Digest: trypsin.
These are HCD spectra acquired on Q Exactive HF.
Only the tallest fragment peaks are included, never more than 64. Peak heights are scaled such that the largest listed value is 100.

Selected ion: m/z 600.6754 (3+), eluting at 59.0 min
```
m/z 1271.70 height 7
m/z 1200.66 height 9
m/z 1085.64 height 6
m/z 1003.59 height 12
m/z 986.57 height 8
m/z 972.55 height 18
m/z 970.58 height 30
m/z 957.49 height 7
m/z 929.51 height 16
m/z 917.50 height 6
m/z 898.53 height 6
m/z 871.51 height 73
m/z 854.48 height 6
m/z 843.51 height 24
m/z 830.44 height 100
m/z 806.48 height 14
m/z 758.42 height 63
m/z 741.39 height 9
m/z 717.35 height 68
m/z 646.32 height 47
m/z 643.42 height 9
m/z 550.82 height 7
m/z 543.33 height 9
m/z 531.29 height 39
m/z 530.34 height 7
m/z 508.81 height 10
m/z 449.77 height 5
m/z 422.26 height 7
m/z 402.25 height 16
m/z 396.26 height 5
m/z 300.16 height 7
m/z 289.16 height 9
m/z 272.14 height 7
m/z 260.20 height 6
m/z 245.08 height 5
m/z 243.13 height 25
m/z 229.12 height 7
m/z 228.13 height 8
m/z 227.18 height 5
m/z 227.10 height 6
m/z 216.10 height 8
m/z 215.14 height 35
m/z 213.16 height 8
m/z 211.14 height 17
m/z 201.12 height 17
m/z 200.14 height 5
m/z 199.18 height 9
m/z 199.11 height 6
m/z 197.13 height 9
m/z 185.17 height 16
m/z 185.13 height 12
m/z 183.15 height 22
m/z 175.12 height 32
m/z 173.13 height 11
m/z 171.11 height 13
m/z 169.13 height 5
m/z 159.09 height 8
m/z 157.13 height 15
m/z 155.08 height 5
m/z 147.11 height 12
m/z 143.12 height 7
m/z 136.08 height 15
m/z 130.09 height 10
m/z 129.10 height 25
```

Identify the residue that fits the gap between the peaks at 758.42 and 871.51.
The peaks are 113.09 apart, matching leucine or isoleucine (L/I) with residue mass 113.08.

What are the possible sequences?
KGPIFTNIVLADEINR
Estimated confidence: 99%

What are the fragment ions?
155.08 is int. GP, 157.13 is int. LA-CO, 175.12 is y1, 183.15 is int. PI-CO, 185.13 is int. LA, 185.17 is int. IV-CO, 200.14 is int. NI-CO, 211.14 is int. PI, 213.16 is int. IV, 215.14 is int. EI-CO, 216.10 is int. TN, 228.13 is int. NI, 243.13 is int. EI, 245.08 is int. DE, 272.14 is y2-NH3, 289.16 is y2, 300.16 is int. LAD, 396.26 is b4, 402.25 is y3, 531.29 is y4, 543.33 is b5, 646.32 is y5, 717.35 is y6, 741.39 is b7-NH3, 758.42 is b7, 830.44 is y7, 843.51 is a8, 854.48 is b8-NH3, 871.51 is b8, 929.51 is y8, 970.58 is b9

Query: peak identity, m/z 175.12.
m/z 175.12 represents y1, namely the last residue (R), charge 1+.